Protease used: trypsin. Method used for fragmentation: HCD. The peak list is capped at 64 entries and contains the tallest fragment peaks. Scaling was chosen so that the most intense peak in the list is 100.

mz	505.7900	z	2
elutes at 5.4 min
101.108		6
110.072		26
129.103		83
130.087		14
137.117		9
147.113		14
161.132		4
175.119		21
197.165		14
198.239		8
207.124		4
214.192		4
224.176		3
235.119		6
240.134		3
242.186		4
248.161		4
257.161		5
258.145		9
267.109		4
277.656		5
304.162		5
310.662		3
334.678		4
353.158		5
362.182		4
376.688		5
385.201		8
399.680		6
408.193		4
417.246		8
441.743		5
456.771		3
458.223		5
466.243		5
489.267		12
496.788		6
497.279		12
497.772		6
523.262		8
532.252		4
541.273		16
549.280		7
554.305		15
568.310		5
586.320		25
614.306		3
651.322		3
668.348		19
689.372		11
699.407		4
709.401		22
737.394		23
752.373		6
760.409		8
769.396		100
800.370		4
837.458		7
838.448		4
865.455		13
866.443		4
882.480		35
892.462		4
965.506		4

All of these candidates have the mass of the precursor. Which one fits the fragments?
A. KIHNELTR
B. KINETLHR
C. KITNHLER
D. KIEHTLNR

C, namely KITNHLER. Matching b and y ions: 6 for A, 8 for B, 12 for C and 6 for D.

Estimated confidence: 99%
Interpreted peaks:
* 175.119 = y1
* 304.162 = y2
* 417.246 = y3
* 554.305 = y4
* 277.656 = y4^2
* 668.348 = y5
* 334.678 = y5^2
* 769.396 = y6
* 385.201 = y6^2
* 882.480 = y7
* 441.743 = y7^2
* 242.186 = b2
* 651.322 = y5-NH3
* 752.373 = y6-NH3
* 376.688 = y6-NH3^2
* 865.455 = y7-NH3
* 224.176 = b2-H2O
* 101.108 = a1
* 214.192 = a2
* 496.788 = p-H2O^2
* 497.279 = p-NH3^2
* 353.158 = int. TNH
* 466.243 = int. ITNH
* 110.072 = Imm-H